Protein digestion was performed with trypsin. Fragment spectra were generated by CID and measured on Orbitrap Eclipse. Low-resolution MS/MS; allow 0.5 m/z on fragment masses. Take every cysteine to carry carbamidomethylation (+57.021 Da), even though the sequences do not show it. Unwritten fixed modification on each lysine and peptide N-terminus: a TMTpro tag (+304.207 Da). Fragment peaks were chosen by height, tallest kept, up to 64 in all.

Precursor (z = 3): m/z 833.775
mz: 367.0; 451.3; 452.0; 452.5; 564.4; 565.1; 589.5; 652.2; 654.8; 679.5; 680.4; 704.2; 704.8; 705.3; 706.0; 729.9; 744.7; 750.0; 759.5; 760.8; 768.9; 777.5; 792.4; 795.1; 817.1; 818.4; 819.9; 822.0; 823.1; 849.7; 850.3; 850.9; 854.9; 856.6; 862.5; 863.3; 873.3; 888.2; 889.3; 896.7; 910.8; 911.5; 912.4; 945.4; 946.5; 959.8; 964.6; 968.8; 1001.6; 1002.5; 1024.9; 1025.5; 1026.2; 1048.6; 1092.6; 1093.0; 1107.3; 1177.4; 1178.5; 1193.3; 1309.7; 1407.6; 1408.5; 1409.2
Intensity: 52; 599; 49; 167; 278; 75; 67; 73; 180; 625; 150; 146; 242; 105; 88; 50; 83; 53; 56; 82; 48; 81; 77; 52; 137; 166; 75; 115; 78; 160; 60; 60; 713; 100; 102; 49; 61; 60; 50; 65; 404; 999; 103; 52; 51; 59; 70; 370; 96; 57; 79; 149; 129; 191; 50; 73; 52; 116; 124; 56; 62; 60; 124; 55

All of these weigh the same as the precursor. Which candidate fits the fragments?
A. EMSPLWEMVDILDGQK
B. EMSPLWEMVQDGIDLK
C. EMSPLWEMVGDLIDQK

B fits best. b and y ions with a match: 9 for A, 13 for B and 9 for C.

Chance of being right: 0.99
Ion assignments: 451.3 is y1, 564.4 is y2, 652.2 is b3, 654.8 is b8 2+, 679.5 is y3, 680.4 is y3 isotope, 704.8 is b9 2+, 759.5 is b10-H2O 2+, 792.4 is y4, 817.1 is b11-H2O 2+, 819.9 is y11 2+, 849.7 is y5, 854.9 is b12 2+, 862.5 is b5, 863.3 is b5 isotope, 910.8 is b13 2+, 964.6 is y6, 968.8 is b14 2+, 1048.6 is b6, 1092.6 is y7, 1407.6 is b9